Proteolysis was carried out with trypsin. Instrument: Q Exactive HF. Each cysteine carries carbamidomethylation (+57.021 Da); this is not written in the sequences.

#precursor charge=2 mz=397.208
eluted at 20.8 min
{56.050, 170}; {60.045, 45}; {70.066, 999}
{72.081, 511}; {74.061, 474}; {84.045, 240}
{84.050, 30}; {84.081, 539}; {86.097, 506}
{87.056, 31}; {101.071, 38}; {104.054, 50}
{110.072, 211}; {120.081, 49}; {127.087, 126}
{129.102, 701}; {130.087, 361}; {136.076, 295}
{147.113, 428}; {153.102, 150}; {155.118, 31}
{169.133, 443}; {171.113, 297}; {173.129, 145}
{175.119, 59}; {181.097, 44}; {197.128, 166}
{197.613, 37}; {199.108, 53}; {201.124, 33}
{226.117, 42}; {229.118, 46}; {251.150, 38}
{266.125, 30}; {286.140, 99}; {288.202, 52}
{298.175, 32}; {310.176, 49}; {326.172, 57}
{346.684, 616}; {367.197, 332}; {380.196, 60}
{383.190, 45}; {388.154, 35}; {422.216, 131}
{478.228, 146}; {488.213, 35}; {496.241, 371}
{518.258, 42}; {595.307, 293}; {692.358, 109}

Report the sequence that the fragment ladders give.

The neutral mass is 792.401 Da for the 2+ precursor at m/z 397.208.

Take water plus a proton (19.018) as the start and read the y series from the C-terminus:
y1 147.113: +128.095 = K
y2 310.176: +163.063 = Y
y3 367.197: +57.021 = G
y4 496.241: +129.044 = E
y5 595.307: +99.066 = V
y6 692.358: +97.051 = P
Spacing between the final y ion and MH+: 101.05 = T

b-ion ladder, read starting at the N-terminus, from a single proton (1.007):
b2 199.108: +198.101 = tentatively P + T, order unknown
b3 298.175: +99.067 = V

The peptide matched here is TPVEGYK; its mass is calculated as 792.402 Da.

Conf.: 0.99
Peak labels:
147.113  y1
310.176  y2
367.197  y3
496.241  y4
595.307  y5
692.358  y6
346.684  y6^2+
199.108  b2
298.175  b3
129.102  y1-H2O
130.087  y1-NH3
478.228  y4-H2O
181.097  b2-H2O
74.061  a1
171.113  a2
169.133  internal PV-CO
197.128  internal PV
201.124  internal VE-CO
229.118  internal VE
286.140  internal VEG
326.172  internal PVE
383.190  internal PVEG
70.066  immonium P
72.081  immonium V
84.045  immonium E-H2O
84.081  immonium K-NH3
136.076  immonium Y